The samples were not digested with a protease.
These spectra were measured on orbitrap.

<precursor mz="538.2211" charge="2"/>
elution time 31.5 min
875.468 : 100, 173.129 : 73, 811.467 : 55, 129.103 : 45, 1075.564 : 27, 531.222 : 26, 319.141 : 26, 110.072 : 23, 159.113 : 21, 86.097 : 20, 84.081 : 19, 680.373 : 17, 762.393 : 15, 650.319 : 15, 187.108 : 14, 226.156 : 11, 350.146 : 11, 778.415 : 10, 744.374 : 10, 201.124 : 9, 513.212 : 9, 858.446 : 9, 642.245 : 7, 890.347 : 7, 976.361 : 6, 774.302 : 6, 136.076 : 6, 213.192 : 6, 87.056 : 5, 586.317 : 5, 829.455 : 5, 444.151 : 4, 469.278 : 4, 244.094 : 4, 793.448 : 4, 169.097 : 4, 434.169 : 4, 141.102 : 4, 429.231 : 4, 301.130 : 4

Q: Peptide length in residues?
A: 9 residues in total.

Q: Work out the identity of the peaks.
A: 531.222 = y4, 319.141 = y2, 110.072 = Imm-H, 159.113 = a2, 187.108 = b2, 350.146 = internal-PDH, 513.212 = y4-H2O, 976.361 = y8, 774.302 = y6, 136.076 = Imm-Y, 87.056 = Imm-N, 169.097 = b2-H2O, 434.169 = y3, 301.130 = y2-H2O

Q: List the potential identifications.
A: VSDNEPDHY, confident

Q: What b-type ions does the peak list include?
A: b2.

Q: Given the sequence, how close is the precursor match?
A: The theoretical m/z is 538.2200, which gives an error of +2.1 ppm.

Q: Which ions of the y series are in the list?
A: y2, y3, y4, y6 and y8.

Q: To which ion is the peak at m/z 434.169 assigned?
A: The peak at m/z 434.169 is assigned to y3, which represents the last 3 residues (DHY), charge 1+.